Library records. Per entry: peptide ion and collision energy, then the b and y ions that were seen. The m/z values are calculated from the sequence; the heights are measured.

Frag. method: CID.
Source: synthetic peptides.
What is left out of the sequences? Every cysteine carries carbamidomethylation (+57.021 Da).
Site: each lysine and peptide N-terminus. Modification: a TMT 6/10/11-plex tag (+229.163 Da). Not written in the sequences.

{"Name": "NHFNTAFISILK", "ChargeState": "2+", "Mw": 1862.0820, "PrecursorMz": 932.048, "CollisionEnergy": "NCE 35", "peaks": [[344.213, 2127, "b1"], [376.276, 5849, "y1"], [457.738, 851, "b6++"], [481.272, 3618, "b2"], [489.360, 6381, "y2"], [531.272, 958, "b7++"], [587.814, 851, "b8++"], [602.444, 1915, "y3"], [618.382, 106, "y9++"], [628.340, 2873, "b3"], [631.330, 319, "b9++"], [687.872, 638, "b10++"], [689.476, 9682, "y4"], [742.383, 3935, "b4"], [744.414, 319, "b11++"], [760.445, 1809, "y11++"], [802.560, 6171, "y5"], [843.431, 2658, "b5"], [914.468, 9999, "b6"], [949.628, 6381, "y6"], [1020.665, 4575, "y7"], [1061.537, 6171, "b7"], [1121.713, 4892, "y8"], [1174.621, 6703, "b8"], [1235.756, 7236, "y9"], [1261.653, 1170, "b9"], [1374.737, 2127, "b10"], [1382.824, 5107, "y10"], [1487.821, 4467, "b11"], [1519.883, 2553, "y11"]]}

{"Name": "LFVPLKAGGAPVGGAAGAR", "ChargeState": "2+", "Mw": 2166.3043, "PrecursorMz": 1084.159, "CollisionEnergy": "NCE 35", "peaks": [[343.254, 800, "b1"], [490.323, 2700, "b2"], [559.295, 300, "y7"], [589.391, 3200, "b3"], [684.899, 200, "y14++"], [706.955, 200, "b10++"], [755.416, 1300, "y9"], [789.968, 4099, "y16++"], [799.528, 400, "b5"], [805.016, 200, "b12++"], [826.453, 300, "y10"], [833.526, 100, "b13++"], [839.502, 1200, "y17++"], [862.037, 100, "b14++"], [883.474, 300, "y11"], [897.556, 200, "b15++"], [913.036, 700, "y18++"], [933.074, 400, "b16++"], [940.496, 1600, "y12"], [961.585, 100, "b17++"], [997.104, 500, "b18++"], [1011.533, 1800, "y13"], [1156.786, 1100, "b6"], [1227.823, 800, "b7"], [1284.844, 300, "b8"], [1341.866, 300, "b9"], [1368.791, 600, "y14"], [1412.903, 1200, "b10"], [1481.875, 200, "y15"], [1578.928, 9999, "y16"], [1609.024, 300, "b12"], [1666.046, 100, "b13"], [1677.996, 1400, "y17"], [1723.067, 100, "b14"], [1825.065, 1200, "y18"], [1865.141, 100, "b16"], [1993.200, 400, "b18"]]}

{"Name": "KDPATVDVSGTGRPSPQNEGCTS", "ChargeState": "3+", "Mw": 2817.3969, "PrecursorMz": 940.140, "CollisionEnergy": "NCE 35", "peaks": [[294.218, 100, "b1++"], [351.731, 5698, "b2++"], [367.128, 100, "y3"], [435.776, 300, "b4++"], [486.300, 300, "b5++"], [535.834, 400, "b6++"], [587.428, 300, "b1"], [593.348, 5400, "b7++"], [642.882, 2300, "b8++"], [667.235, 300, "y6"], [686.398, 1899, "b9++"], [702.455, 2300, "b2"], [714.909, 800, "b10++"], [724.315, 300, "y14++"], [765.432, 1100, "b11++"], [767.831, 200, "y15++"], [793.943, 600, "b12++"], [795.294, 200, "y7"], [799.508, 3701, "b3"], [870.545, 400, "b4"], [871.994, 9999, "b13++"], [874.879, 3401, "y17++"], [892.346, 2099, "y8"], [920.520, 200, "b14++"], [964.036, 3401, "b15++"], [971.593, 100, "b5"], [979.379, 100, "y9"], [1058.982, 300, "y21++"], [1070.661, 200, "b6"], [1076.431, 5297, "y10"], [1133.613, 2300, "b18++"], [1185.688, 1000, "b7"], [1198.135, 3300, "b19++"], [1226.645, 1899, "b20++"], [1232.532, 300, "y11"], [1284.756, 500, "b8"], [1289.554, 800, "y12"], [1306.661, 500, "b21++"], [1371.788, 200, "b9"], [1390.602, 300, "y13"], [1428.810, 100, "b10"], [1447.623, 700, "y14"], [1534.655, 1000, "y15"], [1633.724, 800, "y16"], [1748.750, 300, "y17"]]}

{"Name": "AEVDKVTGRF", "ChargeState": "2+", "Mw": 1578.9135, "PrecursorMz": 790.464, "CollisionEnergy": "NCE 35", "peaks": [[301.207, 400, "b1"], [379.209, 200, "y3"], [430.250, 1300, "b2"], [468.795, 3100, "y6++"], [480.257, 300, "y4"], [501.305, 400, "b5++"], [526.309, 200, "y7++"], [529.318, 400, "b3"], [550.839, 400, "b6++"], [575.843, 1000, "y8++"], [579.325, 600, "y5"], [601.363, 200, "b7++"], [629.874, 400, "b8++"], [640.364, 300, "y9++"], [644.345, 9999, "b4"], [707.925, 5898, "b9++"], [936.583, 8700, "y6"], [1001.603, 400, "b5"], [1051.610, 600, "y7"], [1100.672, 400, "b6"], [1150.678, 1000, "y8"], [1201.719, 200, "b7"], [1258.741, 200, "b8"], [1279.721, 600, "y9"]]}

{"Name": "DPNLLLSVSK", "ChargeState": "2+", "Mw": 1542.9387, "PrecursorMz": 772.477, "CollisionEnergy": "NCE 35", "peaks": [[345.197, 7201, "b1"], [376.276, 1300, "y1"], [438.292, 300, "y6++"], [463.308, 4099, "y2"], [551.855, 200, "y8++"], [556.293, 1300, "b3"], [562.376, 2099, "y3"], [600.382, 300, "y9++"], [649.408, 5698, "y4"], [669.377, 3401, "b4"], [762.492, 3798, "y5"], [782.461, 2900, "b5"], [875.576, 3100, "y6"], [895.545, 3501, "b6"], [982.577, 1600, "b7"], [988.660, 900, "y7"], [1081.646, 800, "b8"], [1102.703, 300, "y8"], [1168.677, 1000, "b9"], [1199.756, 9999, "y9"]]}

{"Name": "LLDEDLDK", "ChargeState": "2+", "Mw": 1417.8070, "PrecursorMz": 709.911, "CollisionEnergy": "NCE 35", "peaks": [[343.254, 2099, "b1"], [376.276, 9999, "y1"], [456.338, 1700, "b2"], [491.303, 1000, "y2"], [571.365, 9198, "b3"], [604.387, 6601, "y3"], [700.408, 2199, "b4"], [719.414, 1100, "y4"], [815.435, 6098, "b5"], [848.456, 6201, "y5"], [928.519, 800, "b6"], [963.483, 1999, "y6"], [1043.546, 8700, "b7"], [1076.567, 2300, "y7"]]}

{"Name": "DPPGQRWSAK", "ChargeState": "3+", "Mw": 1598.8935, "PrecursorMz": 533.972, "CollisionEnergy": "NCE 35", "peaks": [[345.197, 5800, "b1"], [376.276, 300, "y1"], [440.746, 300, "b6++"], [442.250, 200, "b2"], [447.313, 300, "y2"], [579.833, 300, "y8++"], [612.820, 100, "b9++"], [628.359, 9999, "y9++"], [720.424, 500, "y4"], [724.383, 100, "b5"]]}

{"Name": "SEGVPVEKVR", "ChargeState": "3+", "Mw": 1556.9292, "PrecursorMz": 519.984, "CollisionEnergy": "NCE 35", "peaks": [[175.119, 2157, "y1"], [274.187, 392, "y2"], [316.226, 6078, "y3++"], [317.202, 784, "b1"], [380.748, 588, "y4++"], [430.282, 392, "y5++"], [446.245, 2744, "b2"], [478.808, 7646, "y6++"], [503.266, 3530, "b3"], [528.342, 196, "y7++"], [556.853, 5883, "y8++"], [602.335, 9999, "b4"], [621.374, 1765, "y9++"], [631.445, 392, "y3"], [642.882, 5292, "b8++"], [692.416, 6860, "b9++"], [699.387, 392, "b5"], [760.488, 784, "y4"], [798.456, 784, "b6"], [859.556, 196, "y5"], [927.498, 1177, "b7"], [956.609, 2157, "y6"]]}

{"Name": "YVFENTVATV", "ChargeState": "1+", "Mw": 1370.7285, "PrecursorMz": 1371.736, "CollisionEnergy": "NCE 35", "peaks": [[393.234, 200, "b1"], [492.302, 800, "b2"], [639.370, 900, "b3"], [768.413, 2300, "b4"], [882.456, 2099, "b5"], [983.504, 4899, "b6"], [1082.572, 8398, "b7"], [1153.609, 9999, "b8"], [1254.657, 5898, "b9"]]}

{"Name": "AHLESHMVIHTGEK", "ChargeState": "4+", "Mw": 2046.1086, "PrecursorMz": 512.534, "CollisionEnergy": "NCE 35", "peaks": [[219.637, 364, "b2++"], [276.179, 1273, "b3++"], [301.207, 727, "b1"], [332.197, 1637, "y4++"], [338.204, 182, "y7+++"], [340.700, 4909, "b4++"], [376.276, 3454, "y1"], [378.869, 182, "b8+++"], [381.885, 182, "y8+++"], [384.216, 1637, "b5++"], [400.727, 1091, "y5++"], [416.564, 364, "b9+++"], [427.571, 1273, "y9+++"], [438.266, 9999, "b2"], [452.746, 7817, "b6++"], [457.269, 6908, "y6++"], [462.250, 4726, "b10+++"], [495.933, 6000, "b11+++"], [499.596, 1999, "y11+++"], [505.318, 2910, "y2"], [506.803, 1999, "y7++"], [518.266, 2727, "b7++"], [537.291, 1637, "y12+++"], [551.350, 1999, "b3"], [557.954, 2727, "b13+++"], [562.340, 6547, "y3"], [567.800, 6000, "b8++"], [572.323, 4726, "y8++"], [582.977, 545, "y13+++"], [624.342, 8183, "b9++"], [640.853, 1637, "y9++"], [663.387, 3818, "y4"], [680.393, 7270, "b4"], [684.369, 3091, "y10++"], [692.872, 3454, "b10++"], [748.890, 1455, "y11++"], [767.425, 1999, "b5"], [800.446, 364, "y5"], [913.530, 182, "y6"]]}

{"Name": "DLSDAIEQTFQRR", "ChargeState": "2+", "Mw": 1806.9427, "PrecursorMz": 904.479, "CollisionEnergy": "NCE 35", "peaks": [[345.197, 500, "b1"], [418.230, 100, "y6++"], [458.281, 200, "b2"], [459.279, 100, "y3"], [545.313, 300, "b3"], [574.812, 900, "y9++"], [632.326, 200, "y10++"], [660.340, 4399, "b4"], [675.842, 100, "y11++"], [707.395, 100, "y5"], [731.377, 400, "b5"], [732.384, 9999, "y12++"], [817.423, 1400, "b12++"], [835.453, 700, "y6"], [844.461, 500, "b6"], [973.504, 1000, "b7"], [1101.562, 200, "b8"], [1148.617, 2099, "y9"], [1202.610, 200, "b9"], [1263.644, 100, "y10"], [1350.676, 100, "y11"], [1463.760, 100, "y12"], [1477.737, 100, "b11"], [1633.838, 800, "b12"]]}

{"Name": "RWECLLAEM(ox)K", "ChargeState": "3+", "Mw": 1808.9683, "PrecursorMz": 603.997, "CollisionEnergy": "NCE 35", "peaks": [[351.200, 1666, "b3++"], [376.276, 3332, "y1"], [487.758, 5000, "b5++"], [523.311, 3332, "y2"], [544.300, 9999, "b6++"], [579.818, 5000, "b7++"], [644.339, 6664, "b8++"], [652.354, 3332, "y3"], [723.391, 3332, "y4"]]}

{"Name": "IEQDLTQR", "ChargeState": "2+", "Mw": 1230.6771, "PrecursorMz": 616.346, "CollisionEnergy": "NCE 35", "peaks": [[175.119, 115, "y1"], [303.178, 230, "y2"], [316.672, 230, "y5++"], [343.254, 920, "b1"], [404.225, 345, "y3"], [445.222, 230, "y7++"], [472.297, 1839, "b2"], [517.309, 9999, "y4"], [600.355, 1265, "b3"], [632.336, 230, "y5"], [715.382, 8158, "b4"], [760.395, 920, "y6"], [828.466, 804, "b5"], [889.437, 690, "y7"], [929.514, 345, "b6"], [1057.573, 460, "b7"]]}